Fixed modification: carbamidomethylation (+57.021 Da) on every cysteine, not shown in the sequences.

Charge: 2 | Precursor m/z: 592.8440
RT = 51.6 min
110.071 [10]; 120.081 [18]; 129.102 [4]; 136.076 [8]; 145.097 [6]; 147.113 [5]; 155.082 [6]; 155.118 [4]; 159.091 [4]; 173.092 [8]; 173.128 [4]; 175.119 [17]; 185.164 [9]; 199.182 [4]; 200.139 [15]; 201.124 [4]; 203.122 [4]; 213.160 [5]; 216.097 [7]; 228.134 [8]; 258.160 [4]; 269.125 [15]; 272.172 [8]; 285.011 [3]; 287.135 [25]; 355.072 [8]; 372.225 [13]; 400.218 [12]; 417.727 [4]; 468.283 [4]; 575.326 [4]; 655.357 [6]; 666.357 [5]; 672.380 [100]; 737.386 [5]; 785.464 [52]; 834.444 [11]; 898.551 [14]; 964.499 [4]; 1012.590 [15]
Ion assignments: {"175.119": "y1", "575.326": "y4", "672.380": "y5", "785.464": "y6", "898.551": "y7", "1012.590": "y8", "173.092": "b2", "287.135": "b3", "400.218": "b4", "655.357": "y5-17", "155.082": "b2-18", "269.125": "b3-18", "145.097": "a2", "372.225": "a4", "200.139": "int(NI-28)", "216.097": "int(TN)", "228.134": "int(NI)", "159.091": "immonium W"}
Top hit: ATNILPTWLR
Assignment confidence: 99%
Modifications: none; Elemental formula: C55H89N15O14; Intensity explained: 71%; From protein: Heat shock protein 75 kDa, mitochondrial (TRAP1, Q2TBI4); Organism: Bos taurus; Neutral mass: 1183.673 Da

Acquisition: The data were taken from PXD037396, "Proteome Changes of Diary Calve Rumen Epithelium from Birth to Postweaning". Species sampled: Bos taurus. Experimental condition: strain: Holstein; material: rumen epithelium. Digest: trypsin. Fragment spectra were generated by HCD and measured on Q Exactive HF.